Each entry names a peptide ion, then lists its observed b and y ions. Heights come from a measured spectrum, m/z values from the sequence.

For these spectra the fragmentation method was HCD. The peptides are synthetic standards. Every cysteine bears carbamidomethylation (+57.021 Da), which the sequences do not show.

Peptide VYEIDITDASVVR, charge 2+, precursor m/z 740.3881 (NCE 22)
175.119  8 y1
263.139  74 b2
274.187  10 y2
373.256  8 y3
392.182  96 b3
460.288  14 y4
505.266  26 b4
531.325  15 y5
544.801  3 y10++
609.322  14 y11++
620.293  36 b5
646.352  30 y6
690.854  15 y12++
733.377  25 b6
747.400  100 y7
834.424  5 b7
860.484  31 y8
949.451  2 b8
975.511  87 y9
1020.488  3 b9
1088.595  47 y10
1107.520  1 b10
1217.637  43 y11
1305.657  1 b12
1380.701  2 y12

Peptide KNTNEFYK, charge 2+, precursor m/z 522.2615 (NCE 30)
147.113  42 y1
243.145  7 b2
310.176  31 y2
344.193  1 b3
449.209  1 b7++
457.245  18 y3
458.236  6 b4
586.287  7 y4
587.278  17 b5
700.330  13 y5
734.347  19 b6
801.378  45 y6
897.410  20 b7
915.421  100 y7

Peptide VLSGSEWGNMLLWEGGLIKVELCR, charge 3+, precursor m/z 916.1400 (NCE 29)
175.119  7 y1
213.160  58 b2
300.192  9 b3
335.150  7 y2
448.234  7 y3
572.829  11 y10++
577.276  20 y4
637.350  9 y11++
676.345  25 y5
730.390  33 y12++
759.367  5 b7
786.932  29 y13++
804.440  27 y6
843.474  27 y14++
908.994  16 y15++
917.524  13 y7
966.016  18 y16++
994.526  100 y17++
1087.566  62 y18++
1144.651  42 y10
1152.087  24 y19++
1195.603  16 y20++
1224.114  29 y21++
1267.630  85 y22++
1273.693  36 y11
1459.773  33 y12
1572.857  11 y13

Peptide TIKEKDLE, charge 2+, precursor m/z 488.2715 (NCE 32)
148.060  18 y1
215.139  15 b2
261.145  7 y2
358.203  7 b6++
381.206  24 y6++
414.745  4 b7++
437.748  9 y7++
472.277  3 b4
504.266  15 y4
600.372  2 b5
633.309  22 y5
715.398  8 b6
761.404  100 y6
828.483  3 b7
874.488  3 y7

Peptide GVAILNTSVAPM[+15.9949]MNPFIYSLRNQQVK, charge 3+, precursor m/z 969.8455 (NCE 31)
147.113  9 y1
157.097  18 b2
228.134  100 b3
246.181  4 y2
341.218  43 b4
454.302  5 b5
568.315  4 y9++
669.393  4 b7
746.917  4 y12++
772.442  7 y6
803.939  5 y13++
885.526  5 y7
942.977  6 y15++
972.559  14 y8
991.503  40 y16++
1027.021  20 y17++
1076.556  6 y18++
1120.072  10 y19++
1135.622  22 y9
1227.617  5 y21++
1248.706  12 y10
1331.678  6 b24++
1395.774  4 y11
1492.827  30 y12
1606.870  9 y13

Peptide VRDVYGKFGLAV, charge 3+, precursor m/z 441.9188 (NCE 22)
118.086  74 y1
189.123  27 y2
256.177  3 b2
371.204  9 b3
409.730  2 b7++
427.742  3 y8++
470.272  37 b4
483.264  2 b8++
506.297  1 y5
511.775  10 b9++
568.317  59 b10++
603.835  100 b11++
612.840  1 y11++
633.336  30 b5
690.357  11 b6
691.414  16 y7
818.452  7 b7
854.477  2 y8